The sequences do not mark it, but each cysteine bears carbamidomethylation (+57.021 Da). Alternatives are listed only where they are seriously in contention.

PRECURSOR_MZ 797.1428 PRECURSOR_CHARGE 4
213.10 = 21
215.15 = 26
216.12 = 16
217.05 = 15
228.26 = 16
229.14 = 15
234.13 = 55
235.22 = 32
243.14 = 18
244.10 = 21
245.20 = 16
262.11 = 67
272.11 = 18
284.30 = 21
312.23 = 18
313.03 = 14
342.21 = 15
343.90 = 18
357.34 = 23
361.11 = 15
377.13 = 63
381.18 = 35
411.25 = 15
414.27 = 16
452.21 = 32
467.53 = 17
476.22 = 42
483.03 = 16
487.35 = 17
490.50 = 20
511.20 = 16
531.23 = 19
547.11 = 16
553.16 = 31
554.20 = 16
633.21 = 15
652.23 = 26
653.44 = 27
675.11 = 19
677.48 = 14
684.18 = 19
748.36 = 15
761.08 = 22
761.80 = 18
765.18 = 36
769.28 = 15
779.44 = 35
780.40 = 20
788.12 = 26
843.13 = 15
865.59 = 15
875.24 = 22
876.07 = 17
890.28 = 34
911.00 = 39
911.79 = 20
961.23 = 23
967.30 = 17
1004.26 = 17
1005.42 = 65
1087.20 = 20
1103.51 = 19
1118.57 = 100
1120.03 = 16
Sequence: LSHSGSCYSLELDNGVTLDADSVIVTAPHK
Estimated confidence: 0.90
PTMs: only the fixed ones | Elemental formula: C136H217N37O49S | Theoretical neutral mass: 3184.5347 Da | Intensity explained: 20% | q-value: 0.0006 | Protein match: Coproporphyrinogen III oxidase (cgoX, P32397) | Location: 259-288 | Species: Bacillus subtilis
Assigned peaks: b4++ at 213.10, y3+ at 381.18, y4+ at 452.21, y9++ at 476.22, y5+ at 553.16, y6+ at 652.23, y7-NH3+ at 748.36, y7+ at 765.18, b17++ at 911.00, b9-H2O+ at 961.23, b18++ at 967.30

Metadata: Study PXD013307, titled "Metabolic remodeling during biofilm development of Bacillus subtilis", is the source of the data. Derived from Bacillus subtilis subsp. subtilis NCIB 3610 = ATCC 6051 = DSM 10. Conditions of this sample: strain: NCIB 3610; material: pellicle biofilm cells; time: 32 h. The sample was digested using trypsin. Note that fragmentation was by HCD. Fragment m/z values are accurate only to about 0.5.